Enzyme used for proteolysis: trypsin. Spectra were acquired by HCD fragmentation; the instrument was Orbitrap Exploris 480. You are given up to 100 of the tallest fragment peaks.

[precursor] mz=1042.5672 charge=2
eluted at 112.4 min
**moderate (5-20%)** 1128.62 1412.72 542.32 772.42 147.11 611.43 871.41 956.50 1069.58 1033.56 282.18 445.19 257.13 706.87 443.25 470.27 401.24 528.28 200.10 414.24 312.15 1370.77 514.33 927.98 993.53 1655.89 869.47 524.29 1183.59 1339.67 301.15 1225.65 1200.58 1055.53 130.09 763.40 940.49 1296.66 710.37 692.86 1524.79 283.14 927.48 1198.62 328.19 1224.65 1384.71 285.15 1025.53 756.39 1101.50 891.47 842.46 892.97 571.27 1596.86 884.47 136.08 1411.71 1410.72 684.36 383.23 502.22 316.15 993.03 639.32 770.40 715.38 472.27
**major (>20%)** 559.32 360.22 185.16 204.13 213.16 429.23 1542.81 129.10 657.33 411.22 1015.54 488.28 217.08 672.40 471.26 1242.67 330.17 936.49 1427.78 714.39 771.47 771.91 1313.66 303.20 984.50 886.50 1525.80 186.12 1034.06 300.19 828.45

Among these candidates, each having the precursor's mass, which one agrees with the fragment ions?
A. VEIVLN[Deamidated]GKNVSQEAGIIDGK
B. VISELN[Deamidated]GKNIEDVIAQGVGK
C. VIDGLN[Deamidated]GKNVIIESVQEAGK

B = VISELN[Deamidated]GKNIEDVIAQGVGK.

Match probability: 0.99
Peak labels: 147.11 (y1); 204.13 (y2); 303.20 (y3); 360.22 (y4); 488.28 (y5); 559.32 (y6); 672.40 (y7); 771.47 (y8); 886.50 (y9); 1015.54 (y10); 1128.62 (y11); 1242.67 (y12); 1370.77 (y13); 1427.78 (y14); 714.39 (y14 2+); 1542.81 (y15); 771.91 (y15 2+); 1655.89 (y16); 828.45 (y16 2+); 892.97 (y17 2+); 936.49 (y18 2+); 993.03 (y19 2+); 213.16 (b2); 300.19 (b3); 429.23 (b4); 542.32 (b5); 842.46 (b8); 956.50 (b9); 1069.58 (b10); 1198.62 (b11); 1313.66 (b12); 657.33 (b12 2+); 1412.72 (b13); 706.87 (b13 2+); 1525.80 (b14); 763.40 (b14 2+); 1596.86 (b15); 891.47 (b17 2+); 129.10 (y1-H2O); 130.09 (y1-NH3); 186.12 (y2-H2O); 471.26 (y5-NH3); 869.47 (y9-NH3); 1224.65 (y12-H2O); 1225.65 (y12-NH3); 1524.79 (y15-H2O); 927.48 (y18-H2O 2+); 282.18 (b3-H2O); 411.22 (b4-H2O); 185.16 (a2); 401.24 (a4); 1033.56 (parent-H2O 2+); 1034.06 (parent-NH3 2+); 200.10 (int. AQ); 217.08 (int. SE); 257.13 (int. AQG); 285.15 (int. QGV); 301.15 (int. N[Deamidated]GK); 312.15 (int. ISE-H2O); 330.17 (int. ISE); 414.24 (int. LN[Deamidated]GK); 443.25 (int. ISEL); 445.19 (int. SELN[Deamidated]); 927.98 (y18-H2O 2+ 13C); 993.53 (y19 2+ 13C)